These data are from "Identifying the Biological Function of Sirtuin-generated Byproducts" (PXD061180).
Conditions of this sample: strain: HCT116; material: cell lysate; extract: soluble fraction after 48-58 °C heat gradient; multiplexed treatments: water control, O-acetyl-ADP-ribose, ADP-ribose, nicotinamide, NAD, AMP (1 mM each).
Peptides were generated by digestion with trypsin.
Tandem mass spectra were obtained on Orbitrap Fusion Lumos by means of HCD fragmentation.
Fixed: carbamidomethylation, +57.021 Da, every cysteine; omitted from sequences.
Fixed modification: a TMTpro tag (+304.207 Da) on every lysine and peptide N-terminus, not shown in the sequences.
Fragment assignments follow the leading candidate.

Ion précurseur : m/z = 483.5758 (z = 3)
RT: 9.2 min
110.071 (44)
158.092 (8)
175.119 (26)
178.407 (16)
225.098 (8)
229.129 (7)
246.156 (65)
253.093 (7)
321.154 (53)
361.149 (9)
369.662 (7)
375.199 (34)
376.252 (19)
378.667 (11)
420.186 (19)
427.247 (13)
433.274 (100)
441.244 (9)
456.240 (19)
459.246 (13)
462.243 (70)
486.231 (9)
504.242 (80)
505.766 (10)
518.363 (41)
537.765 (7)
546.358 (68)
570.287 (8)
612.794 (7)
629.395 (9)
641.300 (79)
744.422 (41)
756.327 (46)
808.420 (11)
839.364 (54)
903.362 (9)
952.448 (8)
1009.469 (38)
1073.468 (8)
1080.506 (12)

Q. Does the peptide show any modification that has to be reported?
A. Yes - oxidation on M4.

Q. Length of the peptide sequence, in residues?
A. Its length is 10 residues.

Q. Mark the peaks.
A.
175.119 → y1+ +R
246.156 → y2+ +A
375.199 → y3+ +E
504.242 → y4+ +E
641.300 → y5+ +H
321.154 → y5++
756.327 → y6+ +D
378.667 → y6++
903.362 → y7+ +M[Oxidation]
1073.468 → y9+ +GI
376.252 → b1+ +A
433.274 → b2+ +G
546.358 → b3+ +I
808.420 → b5+ +M[Oxidation]D
537.765 → b7++ +HE
158.092 → y1-NH3+
229.129 → y2-NH3+
486.231 → y4-H2O+
369.662 → y6-H2O++
839.364 → y7-CH4SO+
952.448 → y8-CH4SO+
1009.469 → y9-CH4SO+
629.395 → b4-CH4SO+
744.422 → b5-CH4SO+
518.363 → a3+
462.243 → precursor-CH4SO+++
225.098 → int(DH-CO)
253.093 → int(DH)
110.071 → imm(H)

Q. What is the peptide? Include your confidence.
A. AGIM[Oxidation]DHEEAR (0.99)

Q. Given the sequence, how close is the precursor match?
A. Referenced to the computed m/z of 483.5756, the error is +0.4 ppm.